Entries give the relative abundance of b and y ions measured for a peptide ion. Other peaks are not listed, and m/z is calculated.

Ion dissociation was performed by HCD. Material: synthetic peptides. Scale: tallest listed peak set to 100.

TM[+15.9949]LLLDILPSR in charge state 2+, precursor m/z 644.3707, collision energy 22
- 249.090 (56%) b2+
- 262.151 (3%) y2+
- 359.204 (100%) y3+
- 362.174 (58%) b3+
- 472.288 (43%) y4+
- 475.258 (54%) b4+
- 520.329 (2%) y9++
- 585.372 (21%) y5+
- 588.343 (29%) b5+
- 593.847 (4%) y10++
- 700.399 (64%) y6+
- 703.370 (17%) b6+
- 813.483 (70%) y7+
- 816.454 (22%) b7+
- 926.567 (32%) y8+
- 929.538 (25%) b8+
- 1039.651 (46%) y9+

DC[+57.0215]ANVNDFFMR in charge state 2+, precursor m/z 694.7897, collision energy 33
- 175.119 (68%) y1+
- 276.065 (57%) b2+
- 306.159 (11%) y2+
- 347.102 (14%) b3+
- 453.228 (18%) y3+
- 461.145 (21%) b4+
- 560.213 (11%) b5+
- 600.296 (36%) y4+
- 715.323 (18%) y5+
- 829.366 (100%) y6+
- 928.435 (43%) y7+
- 1042.477 (64%) y8+
- 1113.515 (75%) y9+

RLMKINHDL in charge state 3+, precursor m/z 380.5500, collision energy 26
- 132.102 (33%) y1+
- 201.120 (8%) b3++
- 247.129 (18%) y2+
- 270.192 (24%) b2+
- 306.161 (10%) y5++
- 321.710 (10%) b5++
- 370.208 (5%) y6++
- 384.188 (17%) y3+
- 401.233 (44%) b3+
- 447.261 (96%) b7++
- 498.231 (35%) y4+
- 504.774 (100%) b8++
- 529.328 (51%) b4+
- 611.315 (28%) y5+
- 642.412 (4%) b5+
- 739.410 (10%) y6+
- 756.455 (7%) b6+